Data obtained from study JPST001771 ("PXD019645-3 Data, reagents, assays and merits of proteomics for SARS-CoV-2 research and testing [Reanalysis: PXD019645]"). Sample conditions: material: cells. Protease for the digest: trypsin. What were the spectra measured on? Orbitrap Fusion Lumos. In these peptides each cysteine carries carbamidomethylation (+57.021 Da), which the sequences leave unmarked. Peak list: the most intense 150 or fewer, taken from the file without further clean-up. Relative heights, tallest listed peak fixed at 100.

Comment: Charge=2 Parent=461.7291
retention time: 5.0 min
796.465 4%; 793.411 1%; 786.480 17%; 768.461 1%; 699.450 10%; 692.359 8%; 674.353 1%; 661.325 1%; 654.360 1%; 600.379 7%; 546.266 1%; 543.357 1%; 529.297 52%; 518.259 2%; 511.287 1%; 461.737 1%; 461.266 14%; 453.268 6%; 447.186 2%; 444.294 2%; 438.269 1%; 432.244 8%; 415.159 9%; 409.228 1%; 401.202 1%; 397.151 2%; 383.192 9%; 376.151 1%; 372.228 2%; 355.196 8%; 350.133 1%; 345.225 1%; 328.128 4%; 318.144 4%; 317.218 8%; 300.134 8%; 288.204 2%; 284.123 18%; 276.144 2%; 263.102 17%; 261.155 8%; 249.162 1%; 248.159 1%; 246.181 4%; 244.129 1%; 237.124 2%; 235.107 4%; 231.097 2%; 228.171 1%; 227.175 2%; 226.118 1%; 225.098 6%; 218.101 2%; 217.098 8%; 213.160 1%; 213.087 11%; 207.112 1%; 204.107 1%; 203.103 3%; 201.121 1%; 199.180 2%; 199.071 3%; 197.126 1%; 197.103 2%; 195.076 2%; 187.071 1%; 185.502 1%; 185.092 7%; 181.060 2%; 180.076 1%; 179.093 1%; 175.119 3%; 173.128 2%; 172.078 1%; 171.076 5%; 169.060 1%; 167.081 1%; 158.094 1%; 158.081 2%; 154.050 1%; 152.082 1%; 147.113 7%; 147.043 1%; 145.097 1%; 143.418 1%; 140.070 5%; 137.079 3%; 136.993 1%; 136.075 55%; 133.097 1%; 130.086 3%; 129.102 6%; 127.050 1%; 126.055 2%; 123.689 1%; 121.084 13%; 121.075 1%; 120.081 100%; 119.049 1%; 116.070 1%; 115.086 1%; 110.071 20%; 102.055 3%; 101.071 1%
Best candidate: ETYPDAVK
Probability: 99%
Error: -0.8 ppm
Order taken from the database: none
Peaks accounted for: 102.055 (a1), 129.102 (y1-H2O), 130.086 (y1-NH3), 136.075 (imm(Y)), 137.079 (imm(Y) isotope), 147.113 (y1), 203.103 (a2), 204.107 (a2 isotope), 213.087 (b2-H2O), 228.171 (y2-H2O), 231.097 (b2), 246.181 (y2), 284.123 (int. PDA), 317.218 (y3), 376.151 (b3-H2O), 383.192 (int. PDAV), 432.244 (y4), 447.186 (int. YPDA), 511.287 (y5-H2O), 529.297 (y5), 674.353 (y6-H2O), 692.359 (y6), 793.411 (y7)